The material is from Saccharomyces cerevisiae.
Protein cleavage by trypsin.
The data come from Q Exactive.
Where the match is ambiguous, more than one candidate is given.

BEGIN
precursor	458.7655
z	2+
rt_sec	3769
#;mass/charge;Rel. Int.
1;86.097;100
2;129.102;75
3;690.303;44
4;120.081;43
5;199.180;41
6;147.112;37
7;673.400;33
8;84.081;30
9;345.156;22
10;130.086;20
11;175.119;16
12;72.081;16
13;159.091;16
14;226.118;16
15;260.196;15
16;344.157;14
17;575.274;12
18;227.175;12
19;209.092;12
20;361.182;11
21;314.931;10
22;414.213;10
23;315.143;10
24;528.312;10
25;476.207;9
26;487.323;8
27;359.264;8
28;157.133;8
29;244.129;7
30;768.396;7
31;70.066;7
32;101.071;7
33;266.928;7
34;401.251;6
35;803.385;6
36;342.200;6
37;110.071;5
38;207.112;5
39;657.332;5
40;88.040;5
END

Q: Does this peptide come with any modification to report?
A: No.

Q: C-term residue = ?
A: K, lysine.

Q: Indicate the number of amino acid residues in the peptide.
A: 7 residues long.

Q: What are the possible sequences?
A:
- DKWQVIK, confident, 99%

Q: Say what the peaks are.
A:
- imm(V), 72.081
- imm(K-NH3), 84.081
- imm(L/I), 86.097
- a_1, 88.040
- imm(Q), 101.071
- y_1-H2O, 129.102
- y_1-NH3, 130.086
- y_1, 147.112
- imm(W), 159.091
- b_2-H2O, 226.118
- b_2, 244.129
- y_2, 260.196
- y_3, 359.264
- y_6^2, 401.251
- internal WQV, 414.213
- y_4, 487.323
- b_5, 657.332
- y_5, 673.400

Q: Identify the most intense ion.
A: The peak at m/z 86.097 comes from imm(L/I), that is, the immonium ion of leucine or isoleucine.